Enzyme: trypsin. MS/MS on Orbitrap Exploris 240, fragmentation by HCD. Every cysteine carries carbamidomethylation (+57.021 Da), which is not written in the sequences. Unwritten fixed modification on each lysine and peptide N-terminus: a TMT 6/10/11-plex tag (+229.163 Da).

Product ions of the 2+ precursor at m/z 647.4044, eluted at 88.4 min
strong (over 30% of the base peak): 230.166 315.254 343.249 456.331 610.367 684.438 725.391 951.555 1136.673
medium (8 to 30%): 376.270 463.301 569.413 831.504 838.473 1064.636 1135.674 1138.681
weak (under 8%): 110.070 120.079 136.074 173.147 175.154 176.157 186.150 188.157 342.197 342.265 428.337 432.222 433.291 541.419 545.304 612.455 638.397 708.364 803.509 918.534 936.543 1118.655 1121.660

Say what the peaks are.
y1 at 376.270, y2 at 463.301, y3 at 610.367, y4 at 725.391, y5 at 838.473, y6 at 951.555, b1 at 343.249, b2 at 456.331, b3 at 569.413, b4 at 684.438, b5 at 831.504, b6 at 918.534, y4-NH3 at 708.364, a1 at 315.254, a2 at 428.337, a3 at 541.419, a5 at 803.509, parent-H2O(2+) at 638.397, internal LLD at 342.197, immonium F at 120.079, cleaved tag at 230.166

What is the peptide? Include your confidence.
ILLDFSK
Est. probability: 99%